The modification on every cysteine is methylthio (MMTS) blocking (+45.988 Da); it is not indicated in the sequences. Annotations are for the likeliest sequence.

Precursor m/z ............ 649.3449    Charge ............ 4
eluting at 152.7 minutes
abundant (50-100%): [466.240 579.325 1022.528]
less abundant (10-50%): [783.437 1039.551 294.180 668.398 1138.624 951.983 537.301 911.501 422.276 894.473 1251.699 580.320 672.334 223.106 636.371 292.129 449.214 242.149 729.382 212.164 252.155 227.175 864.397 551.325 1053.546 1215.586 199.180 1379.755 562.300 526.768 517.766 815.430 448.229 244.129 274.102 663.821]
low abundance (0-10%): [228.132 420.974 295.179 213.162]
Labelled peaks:
- II-CO internal, 199.180
- II internal, 227.175
- VQ internal, 228.132
- QL internal, 242.149
- DK internal, 244.129
- SGE internal, 274.102
- YQ internal, 292.129
- y2, 294.180
- y3, 422.276
- b4-H2O, 448.229
- b4-NH3, 449.214
- b4, 466.240
- b10-H2O^2, 517.766
- b10^2, 526.768
- y4, 537.301
- a5, 551.325
- b5-NH3, 562.300
- b5, 579.325
- y5, 636.371
- b12-NH3^2, 663.821
- b12^2, 672.334
- y6, 783.437
- y13^2, 815.430
- y7-NH3, 894.473
- y7, 911.501
- y16^2, 951.983
- y8-NH3, 1022.528
- y8, 1039.551
- y9, 1138.624
- b11, 1215.586
- y10, 1251.699
- y11, 1379.755
Proposed peptide: KAEHIISGESYQLVQQFVDKFK
Estimated confidence: 0.99
Modified residues: none
Chemical formula: C119H184N30O35
Calculated mass: 2593.3540 Da
Explained intensity: 83%
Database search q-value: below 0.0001
Observed mass: 2593.350 Da

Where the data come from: Taxon: Saccharomyces cerevisiae. The peptides come from proteins digested with trypsin. Spectrometer: Q Exactive.